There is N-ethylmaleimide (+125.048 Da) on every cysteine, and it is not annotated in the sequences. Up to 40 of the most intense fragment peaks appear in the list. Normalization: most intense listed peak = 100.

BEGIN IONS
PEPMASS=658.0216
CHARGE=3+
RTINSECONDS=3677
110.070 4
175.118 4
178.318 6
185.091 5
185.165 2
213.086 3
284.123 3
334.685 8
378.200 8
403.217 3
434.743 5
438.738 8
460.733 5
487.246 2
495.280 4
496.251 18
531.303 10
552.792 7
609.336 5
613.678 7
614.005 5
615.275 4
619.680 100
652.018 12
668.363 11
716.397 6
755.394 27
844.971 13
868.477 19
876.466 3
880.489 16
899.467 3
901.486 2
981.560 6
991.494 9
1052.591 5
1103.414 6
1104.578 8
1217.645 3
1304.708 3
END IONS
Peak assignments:
| m/z | ion |
|---|---|
| 175.118 | y1+ +R |
| 531.303 | y4+ +GWI |
| 668.363 | y5+ +H |
| 334.685 | y5++ |
| 755.394 | y6+ +S |
| 378.200 | y6++ |
| 868.477 | y7+ +L |
| 434.743 | y7++ |
| 981.560 | y8+ +L |
| 1052.591 | y9+ +A |
| 716.397 | y13++ |
| 844.971 | y15++ +TR |
| 880.489 | y16++ +A |
| 619.680 | y17+++ +P |
| 213.086 | b2+ +DP |
| 284.123 | b3+ +A |
| 460.733 | b9++ |
| 991.494 | b10+ +A |
| 496.251 | b10++ |
| 1104.578 | b11+ +L |
| 552.792 | b11++ |
| 609.336 | b12++ +L |
| 899.467 | b17++ |
| 487.246 | b10-H2O++ |
| 185.091 | a2+ |
| 652.018 | precursor-H2O+++ |
| 110.070 | H immonium |
Interpretation: DPATRPGPQALLSHGWIR
Estimated probability: 99%
Other contenders: none in contention
PTMs: none; Calculated monoisotopic mass: 1971.0439 Da; Precursor mass error: -0.5 ppm; Matched intensity: 85%; Stretches of unproven order: T4-R5, P6-Q9, G15-I17

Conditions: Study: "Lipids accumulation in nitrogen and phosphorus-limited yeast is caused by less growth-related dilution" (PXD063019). Species in the dataset: Yarrowia lipolytica and Rhodotorula toruloides. The proteins had been digested by trypsin. Fragmented by HCD.